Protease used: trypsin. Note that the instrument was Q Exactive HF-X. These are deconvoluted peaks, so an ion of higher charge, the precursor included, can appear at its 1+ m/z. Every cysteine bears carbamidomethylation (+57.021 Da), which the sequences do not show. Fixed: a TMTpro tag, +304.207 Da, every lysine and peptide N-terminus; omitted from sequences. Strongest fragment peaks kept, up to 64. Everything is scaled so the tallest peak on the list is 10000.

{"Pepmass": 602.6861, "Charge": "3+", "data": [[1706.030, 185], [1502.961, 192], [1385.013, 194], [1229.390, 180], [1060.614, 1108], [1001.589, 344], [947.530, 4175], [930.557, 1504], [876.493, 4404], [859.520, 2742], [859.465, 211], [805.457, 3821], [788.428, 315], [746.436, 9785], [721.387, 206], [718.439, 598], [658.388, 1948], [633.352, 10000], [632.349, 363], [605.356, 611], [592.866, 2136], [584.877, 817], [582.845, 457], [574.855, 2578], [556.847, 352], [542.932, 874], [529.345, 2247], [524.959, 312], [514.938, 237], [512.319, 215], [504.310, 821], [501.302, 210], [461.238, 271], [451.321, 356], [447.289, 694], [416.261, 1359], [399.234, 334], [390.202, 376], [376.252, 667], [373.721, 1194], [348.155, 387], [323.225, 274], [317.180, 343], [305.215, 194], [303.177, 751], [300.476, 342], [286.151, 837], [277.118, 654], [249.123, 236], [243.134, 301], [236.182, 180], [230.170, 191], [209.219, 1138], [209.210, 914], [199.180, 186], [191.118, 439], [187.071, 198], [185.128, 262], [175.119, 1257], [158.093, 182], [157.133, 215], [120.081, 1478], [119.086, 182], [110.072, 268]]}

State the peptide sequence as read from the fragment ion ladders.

The precursor, m/z 602.6861 with charge state 3+, has neutral mass 1805.036 Da.

Reading from the C-terminal end, the y series starts at water plus a proton (19.018):
y1 175.119: +156.101 = R
y2 303.177: +128.058 = Q
y3 416.261: +113.084 = L/I
y4 529.345: +113.084 = L/I
y5 658.388: +129.043 = E
y6 805.457: +147.069 = F
y7 876.493: +71.036 = A
y8 947.530: +71.037 = A
y9 1060.614: +113.084 = L/I
Subtract the last y ion from the whole peptide (MH+): 745.43 = a gap, not read here

b series, N-terminal residue first, counted from a proton (1.007):
b1 376.252: +375.245 = A with the terminal +304.21
b2 447.289: +71.037 = A
b3 504.310: +57.021 = G
b4 633.352: +129.042 = E
b5 746.436: +113.084 = L/I
b6 859.520: +113.084 = L/I
b7 930.557: +71.037 = A
b8 1001.589: +71.032 = A

The matching sequence is AAGELLAAFELIQR, which has a calculated mass of 1805.037 Da. Caveat: nothing in these steps tells L from I.

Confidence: 99%
Marked peaks: immonium F at 120.081, internal LA-CO at 157.133, y1-NH3 at 158.093, y1 at 175.119, internal LA at 185.128, internal GE at 187.071, internal EL at 243.134, internal FE-CO at 249.123, internal FE at 277.118, y2-NH3 at 286.151, y2 at 303.177, intact tag at 305.215, internal AFE at 348.155, b1 at 376.252, internal FEL at 390.202, y3-NH3 at 399.234, y3 at 416.261, b2 at 447.289, internal AFEL at 461.238, b3 at 504.310, y4-NH3 at 512.319, y4 at 529.345, a4 at 605.356, b4 at 633.352, y5 at 658.388, a5 at 718.439, b5 at 746.436, y6-NH3 at 788.428, y6 at 805.457, y7-NH3 at 859.465, b6 at 859.520, y7 at 876.493, b7 at 930.557, y8 at 947.530, b8 at 1001.589, y9 at 1060.614